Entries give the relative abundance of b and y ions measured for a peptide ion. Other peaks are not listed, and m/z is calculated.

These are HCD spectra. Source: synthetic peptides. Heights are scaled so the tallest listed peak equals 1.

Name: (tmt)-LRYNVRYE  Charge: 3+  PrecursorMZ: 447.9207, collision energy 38
148.06   0.59 [y1]
250.18   0.78 [b2^2+]
311.12   0.59 [y2]
331.71   0.07 [b3^2+]
343.25   0.98 [b1]
388.73   1.00 [b4^2+]
438.27   0.78 [b5^2+]
467.22   0.56 [y3]
566.29   0.70 [y4]
662.42   0.06 [b3]
680.34   0.70 [y5]
776.46   0.07 [b4]
843.40   0.48 [y6]
875.53   0.09 [b5]

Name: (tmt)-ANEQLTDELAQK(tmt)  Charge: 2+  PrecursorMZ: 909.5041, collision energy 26
301.21   0.36 [b1]
376.28   0.60 [y1]
415.25   0.21 [b2]
504.33   0.48 [y2]
544.29   0.53 [b3]
575.37   0.52 [y3]
672.35   0.47 [b4]
688.46   0.32 [y4]
785.44   0.46 [b5]
817.50   0.96 [y5]
886.48   0.30 [b6]
932.53   0.30 [y6]
1001.51   1.00 [b7]
1033.57   0.54 [y7]
1130.55   0.35 [b8]
1146.66   0.31 [y8]
1243.64   0.37 [b9]
1274.72   0.33 [y9]
1314.67   0.35 [b10]
1403.76   0.13 [y10]
1442.73   0.34 [b11]
1517.80   0.23 [y11]

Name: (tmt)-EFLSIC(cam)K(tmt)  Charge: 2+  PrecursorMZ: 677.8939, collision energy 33
359.21   1.00 [b1]
376.28   0.40 [y1]
506.28   0.69 [b2]
536.31   0.69 [y2]
619.37   0.69 [b3]
649.39   0.39 [y3]
706.40   0.46 [b4]
736.42   0.97 [y4]
819.48   0.25 [b5]
849.51   0.41 [y5]
979.51   0.11 [b6]
996.57   0.51 [y6]